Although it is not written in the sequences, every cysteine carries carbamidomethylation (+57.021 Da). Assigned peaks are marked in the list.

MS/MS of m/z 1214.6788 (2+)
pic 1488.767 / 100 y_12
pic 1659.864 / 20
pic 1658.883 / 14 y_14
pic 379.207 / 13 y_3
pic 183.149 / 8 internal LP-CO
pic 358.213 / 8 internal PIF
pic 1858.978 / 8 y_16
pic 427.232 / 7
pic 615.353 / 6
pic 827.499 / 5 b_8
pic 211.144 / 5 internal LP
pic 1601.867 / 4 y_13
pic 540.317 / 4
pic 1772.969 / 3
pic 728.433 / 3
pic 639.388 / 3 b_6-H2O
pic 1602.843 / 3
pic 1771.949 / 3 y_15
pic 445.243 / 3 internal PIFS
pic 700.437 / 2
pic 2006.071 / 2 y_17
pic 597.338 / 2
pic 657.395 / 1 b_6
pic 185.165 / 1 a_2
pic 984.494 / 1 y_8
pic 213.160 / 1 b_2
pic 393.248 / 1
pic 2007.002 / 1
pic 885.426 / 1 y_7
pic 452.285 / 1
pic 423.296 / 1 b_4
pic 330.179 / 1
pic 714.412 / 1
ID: VLPIFSIGIPFFIVFLMDGFR
Probability: 0.50
Close rivals: VLPLFSIGIPFFIVFLMDGFR 0.50
I/L variants: identical fragment masses.
Precursor neutral mass: 2427.343 Da

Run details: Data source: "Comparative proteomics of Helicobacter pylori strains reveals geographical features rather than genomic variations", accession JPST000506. Experimental condition: organism: Helicobacter pylori. Proteins were cut into peptides with trypsin.